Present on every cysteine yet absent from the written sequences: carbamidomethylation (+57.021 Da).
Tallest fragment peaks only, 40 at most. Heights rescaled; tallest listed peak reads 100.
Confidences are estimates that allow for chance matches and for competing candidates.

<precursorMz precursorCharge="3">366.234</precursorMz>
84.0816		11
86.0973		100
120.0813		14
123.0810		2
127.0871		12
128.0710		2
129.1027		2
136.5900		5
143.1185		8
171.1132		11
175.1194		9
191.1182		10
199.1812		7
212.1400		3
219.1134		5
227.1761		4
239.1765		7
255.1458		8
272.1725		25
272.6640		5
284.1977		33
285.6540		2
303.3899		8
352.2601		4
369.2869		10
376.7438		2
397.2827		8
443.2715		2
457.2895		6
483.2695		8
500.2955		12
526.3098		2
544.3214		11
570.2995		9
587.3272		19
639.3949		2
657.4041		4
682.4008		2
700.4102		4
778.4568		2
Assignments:
y1: 175.1194
y2: 272.1725
y2^2: 136.5900
y3: 443.2715
y4: 500.2955
y5: 587.3272
y6: 700.4102
b2: 171.1132
b3: 284.1977
b4: 397.2827
y2-NH3: 255.1458
y4-NH3: 483.2695
y5-NH3: 570.2995
y5-NH3^2: 285.6540
y6-H2O: 682.4008
a2: 143.1185
a4: 369.2869
int. LL-CO: 199.1812
int. LL: 227.1761
immonium L/I: 86.0973
ID: LGLLLSGK[Carbamyl]PR
Confidence in the match: 90%
Formula: C49H89N15O13; Protein's organism: Methanococcus maripaludis; Order not fixed by the main ion series: L1-G2

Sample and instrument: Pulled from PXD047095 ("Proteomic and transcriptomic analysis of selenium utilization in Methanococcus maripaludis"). The origin of the sample is Methanococcus maripaludis. Recorded for this sample: strain: JJ (DSM 2067); genome: CP026606; material: cells; medium: McSe medium. Peptides were generated by digestion with trypsin. Acquisition: HCD on Q Exactive.